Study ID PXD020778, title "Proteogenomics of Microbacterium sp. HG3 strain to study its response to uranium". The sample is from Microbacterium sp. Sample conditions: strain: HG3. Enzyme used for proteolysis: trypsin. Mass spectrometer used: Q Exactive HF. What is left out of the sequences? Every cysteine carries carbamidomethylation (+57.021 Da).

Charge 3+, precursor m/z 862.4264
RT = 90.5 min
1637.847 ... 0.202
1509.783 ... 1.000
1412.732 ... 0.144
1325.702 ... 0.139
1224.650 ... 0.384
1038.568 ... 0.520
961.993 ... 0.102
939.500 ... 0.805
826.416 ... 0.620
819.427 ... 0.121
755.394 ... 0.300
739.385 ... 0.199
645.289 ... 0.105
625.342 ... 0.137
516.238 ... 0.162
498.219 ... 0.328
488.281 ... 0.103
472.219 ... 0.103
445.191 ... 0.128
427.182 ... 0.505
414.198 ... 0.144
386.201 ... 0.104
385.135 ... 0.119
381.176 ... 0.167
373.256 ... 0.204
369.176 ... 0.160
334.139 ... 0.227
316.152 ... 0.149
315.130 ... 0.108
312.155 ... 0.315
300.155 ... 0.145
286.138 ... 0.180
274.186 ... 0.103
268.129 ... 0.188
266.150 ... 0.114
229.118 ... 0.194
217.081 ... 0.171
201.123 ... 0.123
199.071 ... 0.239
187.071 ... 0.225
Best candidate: ESLDAFGEVGAPSTWVLSNHDVVR [high, 99%]
Molecular formula: C114H173N31O38 | Monoisotopic mass: 2584.2558 Da | Mass error: +0.6 ppm | Intensity explained: 90% | Bond coverage: 17 of 23
Peak identities: 274.186: y2, 373.256: y3, 488.281: y4, 625.342: y5, 739.385: y6, 826.416: y7, 939.500: y8, 1038.568: y9, 1224.650: y10, 1325.702: y11, 1412.732: y12, 1509.783: y13, 755.394: y13++, 1637.847: y15, 819.427: y15++, 961.993: y18++, 217.081: b2, 445.191: b4, 516.238: b5, 199.071: b2-H2O, 312.155: b3-H2O, 427.182: b4-H2O, 498.219: b5-H2O, 645.289: b6-H2O, 187.071: internal DA, 201.123: internal SL, 229.118: internal LD, 268.129: internal GEV-H2O, 286.138: internal GEV, 300.155: internal LDA, 316.152: internal SLD, 334.139: internal DAF, 472.219: internal PSTW